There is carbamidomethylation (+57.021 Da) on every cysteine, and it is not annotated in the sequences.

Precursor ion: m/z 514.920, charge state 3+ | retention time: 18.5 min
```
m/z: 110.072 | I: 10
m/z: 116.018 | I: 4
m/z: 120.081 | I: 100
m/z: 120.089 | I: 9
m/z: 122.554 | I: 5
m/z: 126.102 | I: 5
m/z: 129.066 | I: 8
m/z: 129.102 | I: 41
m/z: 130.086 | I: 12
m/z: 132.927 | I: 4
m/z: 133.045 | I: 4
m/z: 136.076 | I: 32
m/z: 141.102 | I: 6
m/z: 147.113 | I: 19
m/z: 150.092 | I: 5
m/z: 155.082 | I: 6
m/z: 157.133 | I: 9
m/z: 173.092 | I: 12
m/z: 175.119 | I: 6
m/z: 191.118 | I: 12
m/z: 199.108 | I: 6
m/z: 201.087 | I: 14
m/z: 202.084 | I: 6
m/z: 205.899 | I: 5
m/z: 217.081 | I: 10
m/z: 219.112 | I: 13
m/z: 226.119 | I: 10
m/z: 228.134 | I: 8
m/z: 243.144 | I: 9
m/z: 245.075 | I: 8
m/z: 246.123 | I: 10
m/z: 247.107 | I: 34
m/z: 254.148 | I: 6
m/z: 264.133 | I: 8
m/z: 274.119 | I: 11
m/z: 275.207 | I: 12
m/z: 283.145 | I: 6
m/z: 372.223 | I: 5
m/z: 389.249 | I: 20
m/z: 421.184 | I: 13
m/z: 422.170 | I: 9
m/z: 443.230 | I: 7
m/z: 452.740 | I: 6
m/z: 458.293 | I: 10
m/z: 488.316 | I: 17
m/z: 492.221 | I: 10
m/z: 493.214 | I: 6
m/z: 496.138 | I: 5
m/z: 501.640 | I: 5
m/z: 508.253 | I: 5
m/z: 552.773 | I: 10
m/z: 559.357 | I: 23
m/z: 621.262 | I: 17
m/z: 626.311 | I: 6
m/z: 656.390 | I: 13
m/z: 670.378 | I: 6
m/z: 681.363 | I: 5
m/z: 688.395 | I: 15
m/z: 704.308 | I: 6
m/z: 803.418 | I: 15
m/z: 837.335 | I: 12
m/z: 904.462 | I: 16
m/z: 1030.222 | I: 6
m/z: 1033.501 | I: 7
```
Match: QYFAETDEAVNKK
Confidence: 0.99
Not ruled out: nothing close
Elemental formula: C68H103N17O24
Theoretical neutral mass: 1541.7362 Da
Explained intensity: 70%
Bond coverage: 11 of 12
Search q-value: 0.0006
Protein: Triosephosphate isomerase (tpiA, E6MEK9)
Protein's organism: Pseudoramibacter alactolyticus
Neutral mass: 1541.738 Da
Residues whose order the peaks leave open: Q1-Y2
Ions assigned: [(120.081, "immonium F"), (129.102, "y1-H2O"), (130.086, "y1-NH3"), (136.076, "immonium Y"), (147.113, "y1"), (173.092, "int(AE-CO)"), (191.118, "int(FA-CO)"), (201.087, "int(AE)"), (217.081, "int(TD)"), (219.112, "int(FA)"), (243.144, "int(NK)"), (245.075, "int(DE)"), (264.133, "a2"), (274.119, "b2-H2O"), (275.207, "y2"), (372.223, "y3-NH3"), (389.249, "y3"), (421.184, "b3-H2O"), (422.170, "b3-NH3"), (452.740, "y8++"), (488.316, "y4"), (492.221, "b4-H2O"), (493.214, "b4-NH3"), (508.253, "y9-H2O++"), (552.773, "y10++"), (559.357, "y5"), (621.262, "b5-H2O"), (626.311, "y11++"), (670.378, "y6-H2O"), (688.395, "y6"), (803.418, "y7"), (837.335, "b7-H2O"), (904.462, "y8"), (1033.501, "y9")]

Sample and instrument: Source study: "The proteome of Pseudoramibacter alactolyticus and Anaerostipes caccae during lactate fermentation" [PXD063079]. The study covers Anaerostipes caccae and Pseudoramibacter alactolyticus. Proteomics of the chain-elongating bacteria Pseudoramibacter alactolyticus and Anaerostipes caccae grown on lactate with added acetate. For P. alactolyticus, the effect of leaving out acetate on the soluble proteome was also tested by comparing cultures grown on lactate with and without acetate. Recorded for this sample: material: cells; time: mid-exponential phase. Peptides were generated by digestion with trypsin. MS instrument: Q Exactive | fragmentation: HCD.